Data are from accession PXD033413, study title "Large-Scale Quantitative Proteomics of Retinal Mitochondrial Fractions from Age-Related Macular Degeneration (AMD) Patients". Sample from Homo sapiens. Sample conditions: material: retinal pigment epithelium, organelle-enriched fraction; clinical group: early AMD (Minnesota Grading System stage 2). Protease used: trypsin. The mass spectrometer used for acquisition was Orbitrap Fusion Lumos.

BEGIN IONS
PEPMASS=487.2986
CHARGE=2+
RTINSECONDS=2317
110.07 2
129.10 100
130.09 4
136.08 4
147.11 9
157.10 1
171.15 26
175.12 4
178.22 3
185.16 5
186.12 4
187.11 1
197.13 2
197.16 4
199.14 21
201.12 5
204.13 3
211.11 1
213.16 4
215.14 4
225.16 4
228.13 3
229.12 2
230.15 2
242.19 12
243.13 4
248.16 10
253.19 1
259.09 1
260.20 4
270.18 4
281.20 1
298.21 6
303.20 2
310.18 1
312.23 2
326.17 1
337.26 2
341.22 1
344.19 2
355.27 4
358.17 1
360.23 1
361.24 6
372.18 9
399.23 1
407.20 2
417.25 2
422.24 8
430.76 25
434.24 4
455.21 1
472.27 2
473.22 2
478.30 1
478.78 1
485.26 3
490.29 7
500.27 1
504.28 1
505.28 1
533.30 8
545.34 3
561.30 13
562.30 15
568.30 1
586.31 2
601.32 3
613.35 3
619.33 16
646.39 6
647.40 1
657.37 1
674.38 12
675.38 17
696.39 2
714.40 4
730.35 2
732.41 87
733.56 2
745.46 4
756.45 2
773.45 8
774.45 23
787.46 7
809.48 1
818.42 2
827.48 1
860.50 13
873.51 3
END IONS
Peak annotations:
m/z 129.10: y1-H2O
m/z 130.09: y1-NH3
m/z 147.11: y1
m/z 225.16: b2-NH3
m/z 230.15: y2-H2O
m/z 242.19: b2
m/z 248.16: y2
m/z 337.26: b3-H2O
m/z 355.27: b3
m/z 361.24: y3
m/z 372.18: int LEE
m/z 422.24: y7-NH3²⁺
m/z 430.76: y7²⁺
m/z 472.27: y4-H2O
m/z 473.22: int EELT
m/z 478.30: precursor-H2O²⁺
m/z 485.26: int LEEL
m/z 490.29: y4
m/z 500.27: int KLEE
m/z 601.32: y5-H2O
m/z 613.35: b5
m/z 619.33: y5
m/z 714.40: y6-H2O
m/z 732.41: y6
m/z 809.48: b7-H2O
m/z 827.48: b7
m/z 860.50: y7
Assignment: LKLEELTK
Est. probability: 99%
Other possibilities: none found
PTMs: none
Intensity explained: 55%
Backbone bonds with an ion: 7 of 7
Protein match: Transmembrane protein 120A (TMEM120A, Q9BXJ8)
Position in protein: 35-42
Taxon: Homo sapiens